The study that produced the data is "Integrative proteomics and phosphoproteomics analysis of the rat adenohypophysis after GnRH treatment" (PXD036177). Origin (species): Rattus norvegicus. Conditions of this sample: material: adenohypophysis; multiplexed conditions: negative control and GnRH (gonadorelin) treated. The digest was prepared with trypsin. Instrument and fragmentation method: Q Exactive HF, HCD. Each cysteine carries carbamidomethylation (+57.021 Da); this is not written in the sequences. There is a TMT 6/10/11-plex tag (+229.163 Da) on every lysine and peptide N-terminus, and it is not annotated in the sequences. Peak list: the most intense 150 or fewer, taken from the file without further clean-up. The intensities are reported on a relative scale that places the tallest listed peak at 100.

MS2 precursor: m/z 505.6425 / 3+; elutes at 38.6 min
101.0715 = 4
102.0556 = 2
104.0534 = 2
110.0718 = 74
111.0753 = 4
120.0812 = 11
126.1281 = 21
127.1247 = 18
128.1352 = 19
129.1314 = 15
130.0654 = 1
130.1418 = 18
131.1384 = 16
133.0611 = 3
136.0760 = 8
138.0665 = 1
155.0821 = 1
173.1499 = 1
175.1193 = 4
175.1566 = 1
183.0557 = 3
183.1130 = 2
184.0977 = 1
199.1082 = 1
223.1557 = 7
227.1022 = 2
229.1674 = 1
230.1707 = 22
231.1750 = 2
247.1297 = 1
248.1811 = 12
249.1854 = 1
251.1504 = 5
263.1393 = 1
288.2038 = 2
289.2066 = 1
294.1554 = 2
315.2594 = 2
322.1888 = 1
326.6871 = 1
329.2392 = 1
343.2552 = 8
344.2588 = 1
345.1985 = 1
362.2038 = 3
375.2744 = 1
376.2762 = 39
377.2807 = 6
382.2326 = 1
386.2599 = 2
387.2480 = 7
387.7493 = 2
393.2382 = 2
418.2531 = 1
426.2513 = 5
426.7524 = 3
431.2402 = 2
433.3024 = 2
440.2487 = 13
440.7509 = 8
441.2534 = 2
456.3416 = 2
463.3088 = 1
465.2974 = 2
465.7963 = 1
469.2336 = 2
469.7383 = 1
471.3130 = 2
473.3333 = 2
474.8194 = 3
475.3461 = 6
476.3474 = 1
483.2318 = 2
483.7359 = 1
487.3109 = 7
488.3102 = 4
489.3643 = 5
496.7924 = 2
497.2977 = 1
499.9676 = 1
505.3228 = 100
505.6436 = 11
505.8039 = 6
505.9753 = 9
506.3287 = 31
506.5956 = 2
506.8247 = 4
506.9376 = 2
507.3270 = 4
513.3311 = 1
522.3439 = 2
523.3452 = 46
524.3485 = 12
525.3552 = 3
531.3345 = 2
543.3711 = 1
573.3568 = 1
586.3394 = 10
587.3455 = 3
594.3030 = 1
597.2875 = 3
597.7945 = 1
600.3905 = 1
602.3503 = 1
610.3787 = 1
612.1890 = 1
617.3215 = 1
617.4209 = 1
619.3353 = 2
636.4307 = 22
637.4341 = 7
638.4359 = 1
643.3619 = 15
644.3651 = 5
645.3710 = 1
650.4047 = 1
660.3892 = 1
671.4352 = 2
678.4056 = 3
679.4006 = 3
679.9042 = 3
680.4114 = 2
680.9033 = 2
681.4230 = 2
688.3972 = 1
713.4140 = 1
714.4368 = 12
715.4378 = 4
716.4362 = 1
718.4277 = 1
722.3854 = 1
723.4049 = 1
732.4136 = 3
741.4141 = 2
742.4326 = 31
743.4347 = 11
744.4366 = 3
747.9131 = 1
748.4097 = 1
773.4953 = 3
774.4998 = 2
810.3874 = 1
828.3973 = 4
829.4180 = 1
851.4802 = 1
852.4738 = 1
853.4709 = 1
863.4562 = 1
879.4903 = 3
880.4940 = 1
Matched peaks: y1+ +K = 376.2762; y2+ +F = 523.3452; y3+ +I = 636.4307; y4+ +H = 773.4953; y4++ = 387.2480; y6++ +GV = 465.2974; b1+ +L = 343.2552; b2+ +Q = 471.3130; b3+ +D = 586.3394; b4+ +G = 643.3619; b5+ +V = 742.4326; b6+ +H = 879.4903; b6++ = 440.2487; b7++ +I = 496.7924; b6-H2O++ = 431.2402; a1+ = 315.2594; a5+ = 714.4368; prec-NH3+++ = 499.9676; prec+++ = 505.6436; internal HI-CO = 223.1557; internal HI = 251.1504; internal GVH = 294.1554; immonium Q = 101.0715; immonium H = 110.0718; immonium F = 120.0812; tag ion = 230.1707; reporter ion = 126.1281; reporter ion = 127.1247; reporter ion = 128.1352; reporter ion = 129.1314; reporter ion = 130.1418; reporter ion = 131.1384; immonium H isotope = 111.0753; tag ion isotope = 231.1750; b1+ isotope = 344.2588; y1+ isotope = 377.2807; y4++ isotope = 387.7493; b6++ isotope = 440.7509; b6++ 2nd isotope = 441.2534; y6++ isotope = 465.7963; b7++ isotope = 497.2977; prec+++ isotope = 505.9753; y2+ isotope = 524.3485; y2+ 2nd isotope = 525.3552; b3+ isotope = 587.3455; y3+ isotope = 637.4341; y3+ 2nd isotope = 638.4359; b4+ isotope = 644.3651; b4+ 2nd isotope = 645.3710; a5+ isotope = 715.4378; a5+ 2nd isotope = 716.4362; b5+ isotope = 743.4347; b5+ 2nd isotope = 744.4366; y4+ isotope = 774.4998; b6+ isotope = 880.4940
Leading candidate: LQDGVHIFK 99%
Modified residues: only the fixed ones | Molecular formula: C65[13C]8H117N15[15N]2O17 | Precursor error: +2.3 ppm | Matched intensity: 63% | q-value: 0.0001 | Protein match: U3 small nucleolar RNA-associated protein 11 (Utp11, A6IS47) | Organism: Rattus norvegicus